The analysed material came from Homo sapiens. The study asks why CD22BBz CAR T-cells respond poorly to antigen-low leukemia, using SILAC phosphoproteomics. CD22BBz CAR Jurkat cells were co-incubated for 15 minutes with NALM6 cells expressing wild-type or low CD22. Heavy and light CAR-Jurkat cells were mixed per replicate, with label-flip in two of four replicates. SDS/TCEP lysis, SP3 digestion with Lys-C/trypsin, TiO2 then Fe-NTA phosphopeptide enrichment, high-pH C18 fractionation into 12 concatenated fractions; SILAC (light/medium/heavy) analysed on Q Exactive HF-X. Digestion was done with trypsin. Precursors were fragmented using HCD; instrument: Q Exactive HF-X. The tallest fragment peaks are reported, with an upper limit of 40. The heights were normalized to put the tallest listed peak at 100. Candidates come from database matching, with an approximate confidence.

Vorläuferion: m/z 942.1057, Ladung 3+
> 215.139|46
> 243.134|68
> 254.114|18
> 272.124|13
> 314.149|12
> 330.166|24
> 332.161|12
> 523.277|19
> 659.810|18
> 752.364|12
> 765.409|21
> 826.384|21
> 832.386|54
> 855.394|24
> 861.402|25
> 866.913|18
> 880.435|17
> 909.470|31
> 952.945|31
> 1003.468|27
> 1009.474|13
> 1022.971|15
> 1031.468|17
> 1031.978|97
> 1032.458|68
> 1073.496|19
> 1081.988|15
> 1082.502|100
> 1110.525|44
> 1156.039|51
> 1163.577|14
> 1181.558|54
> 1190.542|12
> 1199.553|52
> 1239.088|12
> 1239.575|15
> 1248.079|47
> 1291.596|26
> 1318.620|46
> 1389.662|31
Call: LESPSFTGTGDTEIAHATEDLENNGSK[Label:2H(4)]
Assignment confidence: 99%
Formula: C117H178[2H]4N32O49; Calculated monoisotopic mass: 2823.2984 Da; Precursor mass error: -1.1 ppm; Explained intensity: 83%; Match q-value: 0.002; Taxon: Homo sapiens; Order not shown by the fragments: L1-E2, G10-D11, T12-I14, L21-E22, N23-K27
Ion assignments: 1082.50 is y21 2+, 1031.98 is y20 2+, 243.13 is b2, 832.39 is y24 3+, 1181.56 is y11, 1199.55 is y23 2+, 1156.04 is y22 2+, 1248.08 is y24 2+, 215.14 is a2, 1318.62 is y12, 1110.53 is y10, 952.95 is y18 2+, 1389.66 is y13, 1003.47 is y19 2+, 1291.60 is y25 2+, 861.40 is y25 3+, 330.17 is b3, 765.41 is y7, 1073.50 is y21-H2O 2+, 523.28 is y5, 866.91 is y16 2+, 254.11 is int. SPS-H2O, 659.81 is y12 2+, 880.44 is y8, 1239.58 is y24-NH3 2+, 1022.97 is y20-H2O 2+, 272.12 is int. SPS, 1009.47 is y9, 1190.54 is y23-H2O 2+, 332.16 is int. PSF, 314.15 is int. PSF-H2O